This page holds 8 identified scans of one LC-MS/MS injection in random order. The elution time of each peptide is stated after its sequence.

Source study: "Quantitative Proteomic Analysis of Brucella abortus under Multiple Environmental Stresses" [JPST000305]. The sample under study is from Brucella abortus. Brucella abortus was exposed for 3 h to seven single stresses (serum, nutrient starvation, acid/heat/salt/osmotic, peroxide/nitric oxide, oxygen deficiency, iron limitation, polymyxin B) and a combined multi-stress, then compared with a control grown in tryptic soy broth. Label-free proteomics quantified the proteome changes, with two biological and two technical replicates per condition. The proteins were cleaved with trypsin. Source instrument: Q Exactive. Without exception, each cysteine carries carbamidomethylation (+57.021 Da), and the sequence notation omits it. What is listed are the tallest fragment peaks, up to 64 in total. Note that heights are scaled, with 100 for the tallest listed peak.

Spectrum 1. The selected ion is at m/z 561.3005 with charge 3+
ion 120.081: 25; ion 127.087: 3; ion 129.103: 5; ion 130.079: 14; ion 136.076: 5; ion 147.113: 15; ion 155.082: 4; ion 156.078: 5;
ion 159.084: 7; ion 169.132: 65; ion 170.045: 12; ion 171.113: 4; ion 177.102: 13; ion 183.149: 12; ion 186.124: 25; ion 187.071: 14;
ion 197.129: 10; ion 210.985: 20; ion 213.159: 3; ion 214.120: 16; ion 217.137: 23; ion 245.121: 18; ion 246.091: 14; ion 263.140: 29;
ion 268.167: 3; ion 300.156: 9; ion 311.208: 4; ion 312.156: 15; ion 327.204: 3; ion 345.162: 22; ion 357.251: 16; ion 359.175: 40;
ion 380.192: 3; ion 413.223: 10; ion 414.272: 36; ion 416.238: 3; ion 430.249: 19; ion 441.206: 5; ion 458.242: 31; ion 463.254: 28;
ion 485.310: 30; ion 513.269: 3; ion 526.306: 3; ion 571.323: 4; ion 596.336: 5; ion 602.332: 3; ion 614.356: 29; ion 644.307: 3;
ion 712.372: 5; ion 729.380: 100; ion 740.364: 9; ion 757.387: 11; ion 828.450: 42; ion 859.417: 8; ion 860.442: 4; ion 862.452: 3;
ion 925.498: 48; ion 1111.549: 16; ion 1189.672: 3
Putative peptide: IMNVIGEPVDEAGPIK, probability 99%
Assignments:
ion 120.081: 25 = n/a; ion 127.087: 3 = int. GP-CO; ion 129.103: 5 = y1-H2O; ion 130.079: 14 = n/a; ion 136.076: 5 = n/a; ion 147.113: 15 = y1; ion 155.082: 4 = int. GP; ion 156.078: 5 = n/a;
ion 159.084: 7 = n/a; ion 169.132: 65 = int. PV-CO; ion 170.045: 12 = n/a; ion 171.113: 4 = int. IG; ion 177.102: 13 = n/a; ion 183.149: 12 = n/a; ion 186.124: 25 = int. NV-CO; ion 187.071: 14 = int. GE;
ion 197.129: 10 = int. PV; ion 210.985: 20 = n/a; ion 213.159: 3 = int. VI; ion 214.120: 16 = int. NV; ion 217.137: 23 = a2; ion 245.121: 18 = n/a; ion 246.091: 14 = int. MN; ion 263.140: 29 = n/a;
ion 268.167: 3 = int. GPI; ion 300.156: 9 = int. IGE; ion 311.208: 4 = n/a; ion 312.156: 15 = int. PVD; ion 327.204: 3 = int. NVI; ion 345.162: 22 = int. MNV; ion 357.251: 16 = y3; ion 359.175: 40 = b3;
ion 380.192: 3 = n/a; ion 413.223: 10 = n/a; ion 414.272: 36 = y4; ion 416.238: 3 = n/a; ion 430.249: 19 = a4; ion 441.206: 5 = n/a; ion 458.242: 31 = b4; ion 463.254: 28 = y9++;
ion 485.310: 30 = y5; ion 513.269: 3 = n/a; ion 526.306: 3 = n/a; ion 571.323: 4 = b5; ion 596.336: 5 = y6-H2O; ion 602.332: 3 = n/a; ion 614.356: 29 = y6; ion 644.307: 3 = n/a;
ion 712.372: 5 = n/a; ion 729.380: 100 = y7; ion 740.364: 9 = b7-NH3; ion 757.387: 11 = b7; ion 828.450: 42 = y8; ion 859.417: 8 = n/a; ion 860.442: 4 = n/a; ion 862.452: 3 = n/a;
ion 925.498: 48 = y9; ion 1111.549: 16 = y11; ion 1189.672: 3 = n/a
Retention time: 54.0 min

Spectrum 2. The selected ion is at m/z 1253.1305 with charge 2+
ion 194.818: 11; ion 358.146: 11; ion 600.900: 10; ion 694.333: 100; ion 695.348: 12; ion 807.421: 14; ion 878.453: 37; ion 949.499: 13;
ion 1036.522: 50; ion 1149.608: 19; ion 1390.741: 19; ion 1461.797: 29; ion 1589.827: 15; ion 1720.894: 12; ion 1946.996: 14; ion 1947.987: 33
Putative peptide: TTLENPEMQAQLLSAALPYMQR, probability 99%
Assignments:
ion 194.818: 11 = n/a; ion 358.146: 11 = int. PEM; ion 600.900: 10 = n/a; ion 694.333: 100 = y5; ion 695.348: 12 = n/a; ion 807.421: 14 = y6; ion 878.453: 37 = y7; ion 949.499: 13 = y8;
ion 1036.522: 50 = y9; ion 1149.608: 19 = y10; ion 1390.741: 19 = y12; ion 1461.797: 29 = y13; ion 1589.827: 15 = y14; ion 1720.894: 12 = y15; ion 1946.996: 14 = y17; ion 1947.987: 33 = n/a
Retention time: 72.7 min

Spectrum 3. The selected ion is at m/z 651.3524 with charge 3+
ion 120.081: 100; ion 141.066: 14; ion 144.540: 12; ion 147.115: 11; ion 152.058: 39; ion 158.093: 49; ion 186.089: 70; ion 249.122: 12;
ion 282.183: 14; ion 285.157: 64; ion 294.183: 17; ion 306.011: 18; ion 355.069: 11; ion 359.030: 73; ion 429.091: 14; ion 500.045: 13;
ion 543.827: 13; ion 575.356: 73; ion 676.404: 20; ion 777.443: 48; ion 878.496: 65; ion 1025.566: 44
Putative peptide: NAVLEDATLFTTTPALFK, probability 99%
Assignments:
ion 120.081: 100 = Imm-F; ion 141.066: 14 = n/a; ion 144.540: 12 = n/a; ion 147.115: 11 = y1; ion 152.058: 39 = n/a; ion 158.093: 49 = a2; ion 186.089: 70 = b2; ion 249.122: 12 = int. FT;
ion 282.183: 14 = int. PAL; ion 285.157: 64 = b3; ion 294.183: 17 = y2; ion 306.011: 18 = n/a; ion 355.069: 11 = n/a; ion 359.030: 73 = n/a; ion 429.091: 14 = n/a; ion 500.045: 13 = n/a;
ion 543.827: 13 = n/a; ion 575.356: 73 = y5; ion 676.404: 20 = y6; ion 777.443: 48 = y7; ion 878.496: 65 = y8; ion 1025.566: 44 = y9
Retention time: 74.0 min

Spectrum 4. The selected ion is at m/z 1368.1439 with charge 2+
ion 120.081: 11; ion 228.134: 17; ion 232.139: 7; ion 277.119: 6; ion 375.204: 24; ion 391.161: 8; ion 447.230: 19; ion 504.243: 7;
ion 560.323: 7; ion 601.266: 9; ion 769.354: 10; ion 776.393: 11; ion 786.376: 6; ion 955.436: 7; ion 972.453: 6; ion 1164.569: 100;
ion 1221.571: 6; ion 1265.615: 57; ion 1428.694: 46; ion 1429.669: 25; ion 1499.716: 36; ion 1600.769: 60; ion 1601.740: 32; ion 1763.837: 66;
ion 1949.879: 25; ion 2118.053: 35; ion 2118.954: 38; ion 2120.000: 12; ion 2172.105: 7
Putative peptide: NLFENPAWYTAYTPYQSEISQGR, probability 99%
Assignments:
ion 120.081: 11 = Imm-F; ion 228.134: 17 = b2; ion 232.139: 7 = y2; ion 277.119: 6 = int. FE; ion 375.204: 24 = b3; ion 391.161: 8 = int. FEN; ion 447.230: 19 = y4; ion 504.243: 7 = b4;
ion 560.323: 7 = y5; ion 601.266: 9 = b5-NH3; ion 769.354: 10 = b7-NH3; ion 776.393: 11 = y7; ion 786.376: 6 = b7; ion 955.436: 7 = b8-NH3; ion 972.453: 6 = b8; ion 1164.569: 100 = y10;
ion 1221.571: 6 = n/a; ion 1265.615: 57 = y11; ion 1428.694: 46 = y12; ion 1429.669: 25 = n/a; ion 1499.716: 36 = y13; ion 1600.769: 60 = y14; ion 1601.740: 32 = n/a; ion 1763.837: 66 = y15;
ion 1949.879: 25 = y16; ion 2118.053: 35 = n/a; ion 2118.954: 38 = n/a; ion 2120.000: 12 = n/a; ion 2172.105: 7 = n/a
Retention time: 70.2 min

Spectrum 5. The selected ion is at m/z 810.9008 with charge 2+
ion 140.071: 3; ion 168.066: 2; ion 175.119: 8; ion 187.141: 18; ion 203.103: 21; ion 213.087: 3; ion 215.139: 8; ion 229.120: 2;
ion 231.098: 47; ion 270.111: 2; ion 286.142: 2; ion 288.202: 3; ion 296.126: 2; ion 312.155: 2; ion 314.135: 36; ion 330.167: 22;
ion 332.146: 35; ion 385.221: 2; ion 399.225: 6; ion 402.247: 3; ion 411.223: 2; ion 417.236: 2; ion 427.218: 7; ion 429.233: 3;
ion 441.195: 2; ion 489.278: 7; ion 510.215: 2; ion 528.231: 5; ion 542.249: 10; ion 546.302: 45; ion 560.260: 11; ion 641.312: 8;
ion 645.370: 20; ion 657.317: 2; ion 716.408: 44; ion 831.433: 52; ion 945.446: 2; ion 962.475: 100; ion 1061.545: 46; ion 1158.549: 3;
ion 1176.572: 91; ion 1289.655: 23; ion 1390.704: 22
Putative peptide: TETIDVMDAVGSNIR, probability 99%
Assignments:
ion 140.071: 3 = n/a; ion 168.066: 2 = n/a; ion 175.119: 8 = y1; ion 187.141: 18 = n/a; ion 203.103: 21 = a2; ion 213.087: 3 = b2-H2O; ion 215.139: 8 = int. TI; ion 229.120: 2 = int. ID;
ion 231.098: 47 = b2; ion 270.111: 2 = n/a; ion 286.142: 2 = int. DAV; ion 288.202: 3 = y2; ion 296.126: 2 = n/a; ion 312.155: 2 = int. TID-H2O; ion 314.135: 36 = b3-H2O; ion 330.167: 22 = int. TID;
ion 332.146: 35 = b3; ion 385.221: 2 = y3-NH3; ion 399.225: 6 = n/a; ion 402.247: 3 = y3; ion 411.223: 2 = n/a; ion 417.236: 2 = n/a; ion 427.218: 7 = b4-H2O; ion 429.233: 3 = int. TIDV;
ion 441.195: 2 = n/a; ion 489.278: 7 = y4; ion 510.215: 2 = n/a; ion 528.231: 5 = n/a; ion 542.249: 10 = b5-H2O; ion 546.302: 45 = y5; ion 560.260: 11 = b5; ion 641.312: 8 = b6-H2O;
ion 645.370: 20 = y6; ion 657.317: 2 = n/a; ion 716.408: 44 = y7; ion 831.433: 52 = y8; ion 945.446: 2 = y9-NH3; ion 962.475: 100 = y9; ion 1061.545: 46 = y10; ion 1158.549: 3 = n/a;
ion 1176.572: 91 = y11; ion 1289.655: 23 = y12; ion 1390.704: 22 = y13
Retention time: 57.6 min

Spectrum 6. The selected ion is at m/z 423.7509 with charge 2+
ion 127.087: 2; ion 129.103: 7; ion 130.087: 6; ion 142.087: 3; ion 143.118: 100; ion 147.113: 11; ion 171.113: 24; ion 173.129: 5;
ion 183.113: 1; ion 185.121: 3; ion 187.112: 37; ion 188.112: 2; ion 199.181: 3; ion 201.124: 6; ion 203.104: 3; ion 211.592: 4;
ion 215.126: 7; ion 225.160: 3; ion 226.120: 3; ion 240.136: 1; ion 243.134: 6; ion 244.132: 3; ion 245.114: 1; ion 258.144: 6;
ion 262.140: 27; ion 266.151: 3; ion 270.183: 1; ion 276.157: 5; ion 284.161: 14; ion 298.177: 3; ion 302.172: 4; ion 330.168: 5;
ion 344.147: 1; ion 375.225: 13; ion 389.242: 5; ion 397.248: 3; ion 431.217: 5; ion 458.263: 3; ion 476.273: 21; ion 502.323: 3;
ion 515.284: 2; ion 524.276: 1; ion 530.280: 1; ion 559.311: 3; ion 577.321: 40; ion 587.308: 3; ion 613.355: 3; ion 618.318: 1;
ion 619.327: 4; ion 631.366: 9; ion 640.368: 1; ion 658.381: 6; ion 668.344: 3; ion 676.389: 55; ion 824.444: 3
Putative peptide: GIVTTLDK, probability 99%
Assignments:
ion 127.087: 2 = n/a; ion 129.103: 7 = y1-H2O; ion 130.087: 6 = y1-NH3; ion 142.087: 3 = n/a; ion 143.118: 100 = a2; ion 147.113: 11 = y1; ion 171.113: 24 = b2; ion 173.129: 5 = int. VT-CO;
ion 183.113: 1 = int. VT-H2O; ion 185.121: 3 = n/a; ion 187.112: 37 = n/a; ion 188.112: 2 = n/a; ion 199.181: 3 = n/a; ion 201.124: 6 = int. VT; ion 203.104: 3 = int. TT; ion 211.592: 4 = n/a;
ion 215.126: 7 = n/a; ion 225.160: 3 = n/a; ion 226.120: 3 = n/a; ion 240.136: 1 = n/a; ion 243.134: 6 = n/a; ion 244.132: 3 = y2-H2O; ion 245.114: 1 = y2-NH3; ion 258.144: 6 = n/a;
ion 262.140: 27 = y2; ion 266.151: 3 = n/a; ion 270.183: 1 = b3; ion 276.157: 5 = n/a; ion 284.161: 14 = int. VTT-H2O; ion 298.177: 3 = n/a; ion 302.172: 4 = int. VTT; ion 330.168: 5 = int. TLD;
ion 344.147: 1 = n/a; ion 375.225: 13 = y3; ion 389.242: 5 = n/a; ion 397.248: 3 = n/a; ion 431.217: 5 = int. TTLD; ion 458.263: 3 = y4-H2O; ion 476.273: 21 = y4; ion 502.323: 3 = n/a;
ion 515.284: 2 = n/a; ion 524.276: 1 = n/a; ion 530.280: 1 = n/a; ion 559.311: 3 = y5-H2O; ion 577.321: 40 = y5; ion 587.308: 3 = n/a; ion 613.355: 3 = n/a; ion 618.318: 1 = n/a;
ion 619.327: 4 = n/a; ion 631.366: 9 = n/a; ion 640.368: 1 = n/a; ion 658.381: 6 = y6-H2O; ion 668.344: 3 = n/a; ion 676.389: 55 = y6; ion 824.444: 3 = n/a
Further peaks fit a co-eluting peptide: DVEIIEK, 2+, precursor 423.24. Ions: y2 276.16, b3 344.15, y3 389.24, y4 502.32, y5 631.37
Retention time: 32.2 min

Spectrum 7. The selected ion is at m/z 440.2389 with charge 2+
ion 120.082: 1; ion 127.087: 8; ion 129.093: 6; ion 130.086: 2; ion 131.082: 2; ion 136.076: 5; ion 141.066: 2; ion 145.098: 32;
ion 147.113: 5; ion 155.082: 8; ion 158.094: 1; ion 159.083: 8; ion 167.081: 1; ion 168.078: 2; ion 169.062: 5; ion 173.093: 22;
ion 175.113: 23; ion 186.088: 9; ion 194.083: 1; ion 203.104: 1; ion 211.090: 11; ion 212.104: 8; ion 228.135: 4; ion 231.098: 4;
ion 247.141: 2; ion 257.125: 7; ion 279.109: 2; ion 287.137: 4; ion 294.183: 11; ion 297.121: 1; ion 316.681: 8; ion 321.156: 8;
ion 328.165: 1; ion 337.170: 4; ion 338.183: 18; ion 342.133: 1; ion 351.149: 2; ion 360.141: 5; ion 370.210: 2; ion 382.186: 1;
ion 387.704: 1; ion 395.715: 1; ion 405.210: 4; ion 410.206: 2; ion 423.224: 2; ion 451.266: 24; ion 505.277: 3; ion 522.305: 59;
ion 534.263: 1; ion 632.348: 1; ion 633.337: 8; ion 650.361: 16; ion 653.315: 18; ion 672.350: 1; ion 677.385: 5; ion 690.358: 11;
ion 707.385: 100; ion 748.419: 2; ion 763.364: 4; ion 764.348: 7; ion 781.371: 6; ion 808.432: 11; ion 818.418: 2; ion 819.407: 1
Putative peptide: ATGQALYR, probability 99%
Assignments:
ion 120.082: 1 = n/a; ion 127.087: 8 = n/a; ion 129.093: 6 = n/a; ion 130.086: 2 = n/a; ion 131.082: 2 = n/a; ion 136.076: 5 = Imm-Y; ion 141.066: 2 = n/a; ion 145.098: 32 = a2;
ion 147.113: 5 = n/a; ion 155.082: 8 = b2-H2O; ion 158.094: 1 = y1-NH3; ion 159.083: 8 = n/a; ion 167.081: 1 = n/a; ion 168.078: 2 = n/a; ion 169.062: 5 = n/a; ion 173.093: 22 = b2;
ion 175.113: 23 = n/a; ion 186.088: 9 = int. GQ; ion 194.083: 1 = n/a; ion 203.104: 1 = n/a; ion 211.090: 11 = n/a; ion 212.104: 8 = b3-H2O; ion 228.135: 4 = n/a; ion 231.098: 4 = n/a;
ion 247.141: 2 = n/a; ion 257.125: 7 = int. GQA; ion 279.109: 2 = n/a; ion 287.137: 4 = int. TGQ; ion 294.183: 11 = n/a; ion 297.121: 1 = n/a; ion 316.681: 8 = n/a; ion 321.156: 8 = y2-NH3;
ion 328.165: 1 = n/a; ion 337.170: 4 = n/a; ion 338.183: 18 = y2; ion 342.133: 1 = n/a; ion 351.149: 2 = n/a; ion 360.141: 5 = n/a; ion 370.210: 2 = int. GQAL; ion 382.186: 1 = n/a;
ion 387.704: 1 = n/a; ion 395.715: 1 = y7-H2O++; ion 405.210: 4 = n/a; ion 410.206: 2 = n/a; ion 423.224: 2 = n/a; ion 451.266: 24 = y3; ion 505.277: 3 = y4-NH3; ion 522.305: 59 = y4;
ion 534.263: 1 = n/a; ion 632.348: 1 = n/a; ion 633.337: 8 = y5-NH3; ion 650.361: 16 = y5; ion 653.315: 18 = n/a; ion 672.350: 1 = n/a; ion 677.385: 5 = n/a; ion 690.358: 11 = y6-NH3;
ion 707.385: 100 = y6; ion 748.419: 2 = n/a; ion 763.364: 4 = n/a; ion 764.348: 7 = n/a; ion 781.371: 6 = n/a; ion 808.432: 11 = y7; ion 818.418: 2 = n/a; ion 819.407: 1 = n/a
Retention time: 20.2 min

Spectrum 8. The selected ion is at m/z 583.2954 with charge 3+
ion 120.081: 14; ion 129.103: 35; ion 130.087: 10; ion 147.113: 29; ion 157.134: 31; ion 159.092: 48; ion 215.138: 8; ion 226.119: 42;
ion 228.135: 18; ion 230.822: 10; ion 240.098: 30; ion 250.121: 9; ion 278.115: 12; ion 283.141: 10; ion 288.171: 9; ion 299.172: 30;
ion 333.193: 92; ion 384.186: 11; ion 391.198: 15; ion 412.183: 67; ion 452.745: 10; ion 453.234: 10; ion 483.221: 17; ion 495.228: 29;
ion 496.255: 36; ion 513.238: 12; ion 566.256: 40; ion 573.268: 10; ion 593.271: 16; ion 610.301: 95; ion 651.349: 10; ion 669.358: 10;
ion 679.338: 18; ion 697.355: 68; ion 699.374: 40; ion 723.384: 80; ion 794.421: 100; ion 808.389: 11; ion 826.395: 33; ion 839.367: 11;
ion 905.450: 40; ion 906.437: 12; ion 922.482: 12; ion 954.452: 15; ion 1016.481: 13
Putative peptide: APQGETLEQAINYWK, probability 99%
Assignments:
ion 120.081: 14 = n/a; ion 129.103: 35 = y1-H2O; ion 130.087: 10 = y1-NH3; ion 147.113: 29 = y1; ion 157.134: 31 = n/a; ion 159.092: 48 = Imm-W; ion 215.138: 8 = int. TL; ion 226.119: 42 = int. PQ;
ion 228.135: 18 = int. IN; ion 230.822: 10 = n/a; ion 240.098: 30 = n/a; ion 250.121: 9 = int. NY-CO; ion 278.115: 12 = int. NY; ion 283.141: 10 = int. PQG; ion 288.171: 9 = n/a; ion 299.172: 30 = int. AIN;
ion 333.193: 92 = y2; ion 384.186: 11 = n/a; ion 391.198: 15 = int. INY; ion 412.183: 67 = int. PQGE; ion 452.745: 10 = n/a; ion 453.234: 10 = y7-NH3++; ion 483.221: 17 = b5; ion 495.228: 29 = n/a;
ion 496.255: 36 = y3; ion 513.238: 12 = n/a; ion 566.256: 40 = b6-H2O; ion 573.268: 10 = n/a; ion 593.271: 16 = y4-NH3; ion 610.301: 95 = y4; ion 651.349: 10 = n/a; ion 669.358: 10 = a7;
ion 679.338: 18 = b7-H2O; ion 697.355: 68 = b7; ion 699.374: 40 = n/a; ion 723.384: 80 = y5; ion 794.421: 100 = y6; ion 808.389: 11 = b8-H2O; ion 826.395: 33 = b8; ion 839.367: 11 = n/a;
ion 905.450: 40 = y7-NH3; ion 906.437: 12 = n/a; ion 922.482: 12 = y7; ion 954.452: 15 = b9; ion 1016.481: 13 = n/a
Retention time: 64.8 min